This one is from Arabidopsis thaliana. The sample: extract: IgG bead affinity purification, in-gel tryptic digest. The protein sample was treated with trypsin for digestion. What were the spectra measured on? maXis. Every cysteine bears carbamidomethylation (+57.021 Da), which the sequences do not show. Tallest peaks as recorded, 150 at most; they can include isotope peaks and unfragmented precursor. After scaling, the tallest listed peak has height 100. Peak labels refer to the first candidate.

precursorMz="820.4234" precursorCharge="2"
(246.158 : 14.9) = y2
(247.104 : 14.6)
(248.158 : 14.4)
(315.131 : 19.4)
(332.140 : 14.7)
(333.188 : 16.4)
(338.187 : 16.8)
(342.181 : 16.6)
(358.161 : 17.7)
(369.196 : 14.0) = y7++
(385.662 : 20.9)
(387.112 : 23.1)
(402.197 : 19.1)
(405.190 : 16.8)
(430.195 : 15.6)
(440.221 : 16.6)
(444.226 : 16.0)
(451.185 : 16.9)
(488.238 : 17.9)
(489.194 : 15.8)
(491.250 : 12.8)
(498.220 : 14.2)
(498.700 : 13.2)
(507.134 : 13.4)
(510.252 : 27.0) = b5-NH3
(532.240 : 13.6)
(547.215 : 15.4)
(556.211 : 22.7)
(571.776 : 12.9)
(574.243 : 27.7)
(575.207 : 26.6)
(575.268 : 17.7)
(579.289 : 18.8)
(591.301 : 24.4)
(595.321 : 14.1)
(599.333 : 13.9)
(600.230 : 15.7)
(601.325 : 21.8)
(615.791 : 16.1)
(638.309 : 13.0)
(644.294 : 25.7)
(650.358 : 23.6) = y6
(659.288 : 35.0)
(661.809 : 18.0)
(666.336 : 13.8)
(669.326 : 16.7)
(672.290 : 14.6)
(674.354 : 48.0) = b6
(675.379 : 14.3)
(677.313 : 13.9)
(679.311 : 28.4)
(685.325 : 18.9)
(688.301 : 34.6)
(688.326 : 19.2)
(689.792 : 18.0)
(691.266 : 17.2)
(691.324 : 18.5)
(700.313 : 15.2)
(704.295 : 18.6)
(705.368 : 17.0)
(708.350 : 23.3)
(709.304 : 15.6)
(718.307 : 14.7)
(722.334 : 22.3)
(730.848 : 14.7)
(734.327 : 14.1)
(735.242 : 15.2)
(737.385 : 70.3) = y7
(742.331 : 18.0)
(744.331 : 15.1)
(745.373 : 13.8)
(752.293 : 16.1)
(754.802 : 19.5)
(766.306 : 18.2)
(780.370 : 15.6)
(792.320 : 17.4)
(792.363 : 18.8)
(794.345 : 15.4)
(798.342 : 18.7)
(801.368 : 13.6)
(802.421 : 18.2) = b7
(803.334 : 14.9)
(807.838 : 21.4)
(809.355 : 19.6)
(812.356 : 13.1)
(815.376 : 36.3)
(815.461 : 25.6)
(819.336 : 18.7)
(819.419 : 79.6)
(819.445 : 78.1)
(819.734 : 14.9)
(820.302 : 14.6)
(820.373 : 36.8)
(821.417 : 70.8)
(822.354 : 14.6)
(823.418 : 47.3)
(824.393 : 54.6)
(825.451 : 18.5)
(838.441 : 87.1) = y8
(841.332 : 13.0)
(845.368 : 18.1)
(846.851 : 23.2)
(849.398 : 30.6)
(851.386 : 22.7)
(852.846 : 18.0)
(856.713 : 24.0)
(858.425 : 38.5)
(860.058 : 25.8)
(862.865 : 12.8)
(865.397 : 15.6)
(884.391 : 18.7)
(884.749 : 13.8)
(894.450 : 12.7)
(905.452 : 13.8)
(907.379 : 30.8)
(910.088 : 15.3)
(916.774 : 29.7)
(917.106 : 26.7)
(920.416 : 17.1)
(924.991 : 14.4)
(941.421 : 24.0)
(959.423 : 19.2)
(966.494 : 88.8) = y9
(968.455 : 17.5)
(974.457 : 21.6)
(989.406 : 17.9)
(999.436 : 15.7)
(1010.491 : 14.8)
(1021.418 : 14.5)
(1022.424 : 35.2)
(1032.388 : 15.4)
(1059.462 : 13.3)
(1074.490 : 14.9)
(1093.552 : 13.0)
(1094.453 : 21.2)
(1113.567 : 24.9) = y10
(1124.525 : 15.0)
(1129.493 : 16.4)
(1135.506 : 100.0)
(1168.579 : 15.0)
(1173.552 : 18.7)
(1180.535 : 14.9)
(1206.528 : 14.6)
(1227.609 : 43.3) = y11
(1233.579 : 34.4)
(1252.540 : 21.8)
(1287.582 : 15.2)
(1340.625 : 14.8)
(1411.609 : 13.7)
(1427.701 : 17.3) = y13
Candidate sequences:
1. VLAENFQTSGAYIAR, secure
Chemical formula: C73H114N20O23
Explained intensity: 14%
Bonds covered: 8 of 14
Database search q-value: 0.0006